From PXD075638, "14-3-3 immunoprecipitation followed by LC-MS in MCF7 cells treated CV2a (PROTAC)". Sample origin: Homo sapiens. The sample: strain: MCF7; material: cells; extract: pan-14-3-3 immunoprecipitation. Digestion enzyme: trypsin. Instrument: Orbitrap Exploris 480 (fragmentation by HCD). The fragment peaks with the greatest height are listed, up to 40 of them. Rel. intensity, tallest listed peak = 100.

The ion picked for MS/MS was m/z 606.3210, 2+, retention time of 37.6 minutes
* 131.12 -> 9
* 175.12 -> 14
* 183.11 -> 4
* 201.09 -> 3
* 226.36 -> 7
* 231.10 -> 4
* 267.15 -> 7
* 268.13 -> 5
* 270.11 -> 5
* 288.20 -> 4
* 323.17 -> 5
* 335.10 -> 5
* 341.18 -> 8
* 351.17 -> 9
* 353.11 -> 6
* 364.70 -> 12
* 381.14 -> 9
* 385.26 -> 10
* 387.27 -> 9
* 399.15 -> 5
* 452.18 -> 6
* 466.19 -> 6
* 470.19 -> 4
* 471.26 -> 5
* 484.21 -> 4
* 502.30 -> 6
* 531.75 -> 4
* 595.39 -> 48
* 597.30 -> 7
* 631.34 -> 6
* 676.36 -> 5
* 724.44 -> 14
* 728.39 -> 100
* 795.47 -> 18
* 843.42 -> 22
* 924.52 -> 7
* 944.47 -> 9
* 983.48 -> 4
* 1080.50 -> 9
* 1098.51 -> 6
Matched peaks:
y1: 175.12
y2: 288.20
y3: 385.26
y5: 595.39
y6: 724.44
y7: 795.47
y8: 924.52
b3-H2O: 270.11
b4-H2O: 399.15
b5-H2O: 470.19
ID: EGTEAEPLPLR
Confidence in the match: 90%
Lower-ranked matches: none
Matched intensity: 30%
Cleavages seen: 7 of 10
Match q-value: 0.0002
Protein: Mitogen-activated protein kinase kinase kinase 6 (MAP3K6, O95382)
Location: 63-73
Protein's organism: Homo sapiens
Order not fixed by the main ion series: E1-T3, P7-L8